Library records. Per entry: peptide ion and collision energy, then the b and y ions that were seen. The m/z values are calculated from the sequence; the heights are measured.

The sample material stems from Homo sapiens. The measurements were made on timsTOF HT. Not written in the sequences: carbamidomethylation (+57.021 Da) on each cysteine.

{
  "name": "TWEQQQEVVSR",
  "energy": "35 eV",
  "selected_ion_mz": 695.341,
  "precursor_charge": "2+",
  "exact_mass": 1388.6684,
  "mz_values": [262.15,288.13,460.29,545.24,589.33,717.39,845.45,973.51,1102.55],
  "intensity_values": [42,100,82,41,30,75,21,83,47],
  "label": ["y2","b2","y4","b4","y5","y6","y7","y8","y9"]
}

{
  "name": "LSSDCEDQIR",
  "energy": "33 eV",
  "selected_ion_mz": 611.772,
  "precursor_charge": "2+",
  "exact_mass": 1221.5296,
  "mz_values": [403.18,416.26,531.29,660.33,820.36,935.39,1022.42,1048.43,1109.45],
  "intensity_values": [43,58,21,100,43,75,52,30,43],
  "label": ["b4","y3","y4","y5","y6","y7","y8","b9","y9"]
}

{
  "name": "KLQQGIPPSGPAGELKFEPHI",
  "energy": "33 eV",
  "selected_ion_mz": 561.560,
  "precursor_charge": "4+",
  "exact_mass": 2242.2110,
  "mz_values": [366.21,370.24,555.32,642.32,668.41,691.36,739.89,788.41,873.46],
  "intensity_values": [63,100,54,37,40,84,44,44,19],
  "label": ["y3","b3","b5","y5","b6","y13^2","y14^2","y15^2","y17^2"]
}

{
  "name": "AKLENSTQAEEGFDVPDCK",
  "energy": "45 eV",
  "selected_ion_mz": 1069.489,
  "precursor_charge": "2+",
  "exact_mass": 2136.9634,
  "mz_values": [307.14,313.22,519.22,556.31,618.29,733.32,1066.45,1072.53,1195.49,1495.64,1520.69],
  "intensity_values": [19,63,25,14,35,53,22,23,100,24,18],
  "label": ["y2","b3","y4","b5","y5","y6","y9","b10","y10","y13","b14"]
}

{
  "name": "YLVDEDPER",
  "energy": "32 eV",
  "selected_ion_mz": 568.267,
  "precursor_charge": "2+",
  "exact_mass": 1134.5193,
  "mz_values": [277.15,401.21,491.25,516.24,645.28,760.31,859.38,972.46],
  "intensity_values": [26,100,42,27,18,48,54,38],
  "label": ["b2","y3","b4","y4","y5","y6","y7","y8"]
}

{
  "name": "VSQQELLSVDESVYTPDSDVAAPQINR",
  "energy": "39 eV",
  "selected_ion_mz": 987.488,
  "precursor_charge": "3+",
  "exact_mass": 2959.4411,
  "mz_values": [402.25,627.36,641.82,685.35,692.35,698.39,769.43,773.88,798.44,823.41,868.50,885.47,931.45,983.53,984.54,988.96,1070.56,1082.01,1138.56,1195.10,1228.61,1282.64,1315.64,1383.69,1414.71,1577.77,1678.82],
  "intensity_values": [100,34,51,54,80,20,28,36,36,36,25,23,57,37,63,80,44,49,48,33,28,30,16,55,32,26,44],
  "label": ["y3","y5","y12^2","b6","y13^2","y6","y7","y14^2","b7","y15^2","y8","b8","y17^2","y9","b9","y18^2","y10","y20^2","y21^2","y22^2","b11","y12","b12","y13","b13","b14","b15"]
}

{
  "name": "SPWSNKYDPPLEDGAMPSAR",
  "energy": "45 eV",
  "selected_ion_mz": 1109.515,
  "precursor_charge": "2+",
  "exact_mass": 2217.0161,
  "mz_values": [430.24,689.34,700.34,804.37,863.40,978.43,1240.60,1414.66,1529.69],
  "intensity_values": [50,59,29,39,23,100,35,35,47],
  "label": ["y4","y7","b6","y8","b7","b8","y12","b12","b13"]
}

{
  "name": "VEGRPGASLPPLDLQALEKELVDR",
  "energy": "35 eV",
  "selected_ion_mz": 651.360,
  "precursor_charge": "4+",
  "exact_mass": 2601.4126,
  "mz_values": [502.30,631.34,754.38,759.44,867.47],
  "intensity_values": [100,52,41,30,23],
  "label": ["y4","y5","b8","y6","b9"]
}

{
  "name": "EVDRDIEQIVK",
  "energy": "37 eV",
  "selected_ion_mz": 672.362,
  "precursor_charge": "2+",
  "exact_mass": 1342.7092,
  "mz_values": [246.18,487.32,615.27,729.45,857.40,985.46,1000.58,1098.54,1197.61],
  "intensity_values": [70,63,43,20,36,100,29,85,83],
  "label": ["y2","y4","b5","y6","b7","b8","y8","b9","b10"]
}

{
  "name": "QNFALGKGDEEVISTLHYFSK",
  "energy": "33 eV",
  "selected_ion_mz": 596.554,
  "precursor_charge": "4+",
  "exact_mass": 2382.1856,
  "mz_values": [397.71,544.28,681.34,794.42,895.47,982.50,1095.58],
  "intensity_values": [93,33,79,100,83,32,71],
  "label": ["y6^2","y4","y5","y6","y7","y8","y9"]
}

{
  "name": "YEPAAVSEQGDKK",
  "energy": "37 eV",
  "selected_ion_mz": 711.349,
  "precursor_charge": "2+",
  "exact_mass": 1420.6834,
  "mz_values": [275.21,293.11,461.20,532.24,575.31,704.36,791.39,890.46,961.49,975.44,1032.53,1129.58],
  "intensity_values": [90,90,73,31,100,40,29,49,63,31,39,26],
  "label": ["y2","b2","b4","b5","y5","y6","y7","y8","y9","b9","y10","y11"]
}

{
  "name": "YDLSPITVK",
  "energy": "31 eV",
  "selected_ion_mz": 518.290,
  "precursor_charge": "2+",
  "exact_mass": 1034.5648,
  "mz_values": [246.18,347.23,392.18,479.21,557.37,644.40,757.48,872.51],
  "intensity_values": [71,39,72,40,82,100,58,36],
  "label": ["y2","y3","b3","b4","y5","y6","y7","y8"]
}